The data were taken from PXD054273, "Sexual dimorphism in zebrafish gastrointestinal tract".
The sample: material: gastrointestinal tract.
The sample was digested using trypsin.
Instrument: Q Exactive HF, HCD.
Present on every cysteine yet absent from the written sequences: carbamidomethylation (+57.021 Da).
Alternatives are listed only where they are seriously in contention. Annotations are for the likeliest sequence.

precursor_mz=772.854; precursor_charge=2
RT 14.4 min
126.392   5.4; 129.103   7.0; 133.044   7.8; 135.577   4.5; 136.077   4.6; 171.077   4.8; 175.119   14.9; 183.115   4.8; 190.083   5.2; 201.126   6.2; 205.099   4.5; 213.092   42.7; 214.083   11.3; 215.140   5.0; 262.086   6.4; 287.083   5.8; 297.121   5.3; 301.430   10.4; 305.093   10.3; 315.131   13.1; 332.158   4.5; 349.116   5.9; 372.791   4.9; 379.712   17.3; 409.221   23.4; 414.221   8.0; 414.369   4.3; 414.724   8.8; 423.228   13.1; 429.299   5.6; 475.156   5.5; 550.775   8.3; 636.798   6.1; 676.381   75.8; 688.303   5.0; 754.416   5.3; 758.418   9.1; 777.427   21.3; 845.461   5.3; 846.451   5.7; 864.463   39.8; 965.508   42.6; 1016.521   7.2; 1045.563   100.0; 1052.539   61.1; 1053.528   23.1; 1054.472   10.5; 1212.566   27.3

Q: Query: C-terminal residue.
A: R, arginine.

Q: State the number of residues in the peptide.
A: Number of residues: 15.

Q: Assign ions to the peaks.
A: {"immonium C(cam)": 133.044, "immonium Y": 136.077, "y1": 175.119, "b3-H2O": 214.083, "TC internal": 262.086, "b4-H2O": 315.131, "STC internal": 349.116, "y3": 409.221, "y6": 676.381, "y7": 777.427, "y8-H2O": 846.451, "y8": 864.463, "y9": 965.508, "y10": 1052.539, "y11": 1212.566}

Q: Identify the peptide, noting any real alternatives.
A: GSSTCSTSTPAVYAR
Est. probability: 99%

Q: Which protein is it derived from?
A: Chymotrypsinogen B (P00767, Bos taurus), residues 216 to 230; it is shared, with other genes numbering 1.

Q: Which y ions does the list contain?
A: y1, y3, y6, y7, y8, y9, y10 and y11.